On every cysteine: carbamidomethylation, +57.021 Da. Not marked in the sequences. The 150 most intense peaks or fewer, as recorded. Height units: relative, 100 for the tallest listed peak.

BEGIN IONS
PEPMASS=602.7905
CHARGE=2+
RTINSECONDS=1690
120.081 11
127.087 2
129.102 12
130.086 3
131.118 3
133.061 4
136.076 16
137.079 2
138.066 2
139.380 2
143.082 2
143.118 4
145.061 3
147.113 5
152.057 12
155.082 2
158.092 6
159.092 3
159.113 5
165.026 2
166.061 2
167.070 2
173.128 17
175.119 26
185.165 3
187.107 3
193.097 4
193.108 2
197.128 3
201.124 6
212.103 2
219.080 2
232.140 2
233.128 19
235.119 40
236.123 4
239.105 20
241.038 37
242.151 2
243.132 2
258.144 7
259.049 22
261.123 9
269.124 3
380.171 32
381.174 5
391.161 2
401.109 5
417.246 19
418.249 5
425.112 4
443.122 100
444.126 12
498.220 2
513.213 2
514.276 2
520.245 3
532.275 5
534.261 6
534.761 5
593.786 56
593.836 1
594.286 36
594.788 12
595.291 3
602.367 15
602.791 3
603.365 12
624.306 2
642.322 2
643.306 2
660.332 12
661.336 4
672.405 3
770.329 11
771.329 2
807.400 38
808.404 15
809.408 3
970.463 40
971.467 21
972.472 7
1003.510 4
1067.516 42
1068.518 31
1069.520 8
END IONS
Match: HPYFQDLER
Conf.: 99%
Close rivals: none
Modified residues: none
Theoretical neutral mass: 1203.5673 Da
Precursor mass error: -0.7 ppm
Explained intensity: 60%
Cleavages seen: 7 of 8
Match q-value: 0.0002
Source protein: Cyclin-dependent kinase 6 (CDK6, Q00534)
Position in protein: 297-305
Protein's organism: Homo sapiens
Order not fixed by the main ion series: L7-E8
What each peak is: y1 175.119 | y3 417.246 | y4 532.275 | y5 660.332 | y6 807.400 | y7 970.463 | y8 1067.516 | y8²⁺ 534.261 | b2 235.119 | y1-NH3 158.092 | y5-H2O 642.322 | y5-NH3 643.306 | b3-H2O 380.171 | b6-H2O 770.329 | p-H2O²⁺ 593.786 | p²⁺ 602.791 | int. PY-CO 233.128 | int. LE 243.132 | int. PY 261.123 | int. FQD 391.161 | Imm-F 120.081 | Imm-Y 136.076 | Imm-Y iso1 137.079 | b2 iso1 236.123 | b3-H2O iso1 381.174 | y3 iso1 418.249 | y8²⁺ iso1 534.761 | p-H2O²⁺ iso1 594.286 | p-H2O²⁺ iso2 594.788 | p-H2O²⁺ iso3 595.291 | y5 iso1 661.336 | b6-H2O iso1 771.329 | y6 iso1 808.404 | y6 iso2 809.408 | y7 iso1 971.467 | y7 iso2 972.472 | y8 iso1 1068.518 | y8 iso2 1069.520

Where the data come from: Taxonomy: Homo sapiens. The sample: strain: SMS-CTR; material: rhabdomyosarcoma cell line; genotype: HRAS Q61K mutant; extract: multiplexed kinase inhibitor bead enrichment. Proteolysis was carried out with trypsin. Instrument: Q Exactive HF, HCD.